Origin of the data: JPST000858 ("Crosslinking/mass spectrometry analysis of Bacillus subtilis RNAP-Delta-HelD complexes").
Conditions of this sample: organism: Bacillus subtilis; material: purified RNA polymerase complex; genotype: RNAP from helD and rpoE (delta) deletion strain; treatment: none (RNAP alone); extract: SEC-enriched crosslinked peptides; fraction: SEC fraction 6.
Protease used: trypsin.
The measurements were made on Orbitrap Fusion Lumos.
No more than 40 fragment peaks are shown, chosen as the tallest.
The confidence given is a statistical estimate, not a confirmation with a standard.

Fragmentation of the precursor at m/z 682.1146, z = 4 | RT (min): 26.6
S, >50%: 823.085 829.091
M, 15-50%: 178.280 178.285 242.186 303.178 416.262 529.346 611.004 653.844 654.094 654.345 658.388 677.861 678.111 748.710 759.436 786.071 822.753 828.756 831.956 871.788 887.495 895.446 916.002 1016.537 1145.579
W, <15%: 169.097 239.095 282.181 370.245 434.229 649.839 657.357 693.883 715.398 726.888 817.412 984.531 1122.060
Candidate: LKQIC[Carbamidomethyl]DHPALYLKEEQTELLAGR
Assignment confidence: confident, 99%
Calculated mass: 2724.4269 Da
Explained intensity: 70%
Bond coverage: 17 of 22
Neutral mass: 2724.429 Da
Order not fixed by the main ion series: C5-D6, P8-A9, L10-Y11, A21-R23
Peak annotations:
303.178: y3
416.262: y4
529.346: y5
658.388: y6
759.436: y7
887.495: y8
1016.537: y9
1145.579: y10
693.883: y12(2+)
831.956: y14(2+)
916.002: y16(2+)
611.004: y16(3+)
984.531: y17(2+)
1122.060: y19(2+)
786.071: y20(3+)
828.756: y21(3+)
653.844: y22(4+)
242.186: b2
370.245: b3
895.446: b7
726.888: b12(2+)
677.861: prec-NH3(4+)
169.097: internal-PA
282.181: internal-PAL
654.094: y22(4+) 13C
654.345: y22(4+) 13C2
678.111: prec-NH3(4+) 13C
829.091: y21(3+) 13C